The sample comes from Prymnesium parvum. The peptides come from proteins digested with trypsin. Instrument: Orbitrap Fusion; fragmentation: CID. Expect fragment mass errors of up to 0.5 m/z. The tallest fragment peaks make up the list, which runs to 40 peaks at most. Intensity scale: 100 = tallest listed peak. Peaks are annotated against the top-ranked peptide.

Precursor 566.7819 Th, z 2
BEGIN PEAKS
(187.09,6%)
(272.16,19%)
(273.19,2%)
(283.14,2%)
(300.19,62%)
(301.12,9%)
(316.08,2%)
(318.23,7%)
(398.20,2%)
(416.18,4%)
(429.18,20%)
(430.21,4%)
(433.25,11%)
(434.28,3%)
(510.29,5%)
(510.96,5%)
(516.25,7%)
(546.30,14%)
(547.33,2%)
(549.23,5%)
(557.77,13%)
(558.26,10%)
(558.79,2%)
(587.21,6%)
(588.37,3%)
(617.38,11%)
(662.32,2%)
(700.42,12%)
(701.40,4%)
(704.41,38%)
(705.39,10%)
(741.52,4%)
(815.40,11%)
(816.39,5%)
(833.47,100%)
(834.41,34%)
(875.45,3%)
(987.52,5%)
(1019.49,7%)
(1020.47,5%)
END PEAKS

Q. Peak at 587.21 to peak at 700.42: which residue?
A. The gap equals 113.21 and corresponds to leucine or isoleucine (L/I), which has a residue mass of 113.08.

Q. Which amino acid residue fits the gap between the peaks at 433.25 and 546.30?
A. The step is 113.05; leucine or isoleucine (L/I) has residue mass 113.08 and matches it.

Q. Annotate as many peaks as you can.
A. 318.23 is y3; 433.25 is y4; 546.30 is y5; 617.38 is y6; 704.41 is y7; 833.47 is y8; 1019.49 is y9; 510.29 is y9++; 300.19 is b2; 429.18 is b3; 516.25 is b4; 587.21 is b5; 700.42 is b6; 815.40 is b7; 416.18 is y4-NH3; 283.14 is b2-NH3; 272.16 is a2; 557.77 is p-H2O++; 430.21 is b3 isotope; 434.28 is y4 isotope; 547.33 is y5 isotope; 588.37 is b5 isotope; 701.40 is b6 isotope; 705.39 is y7 isotope; 834.41 is y8 isotope; 1020.47 is y9 isotope

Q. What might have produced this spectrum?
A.
- IWESALDGNK (99%)

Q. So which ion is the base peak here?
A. m/z 833.47 is due to y8, that is, the last 8 residues (ESALDGNK), charge 1+.

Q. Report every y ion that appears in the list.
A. y3, y4, y5, y6, y7, y8 and y9.

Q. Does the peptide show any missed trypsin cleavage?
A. None.

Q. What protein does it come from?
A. Uncharacterized protein (AB1Y20_011272, A0AB34INT6), residues 128 to 137.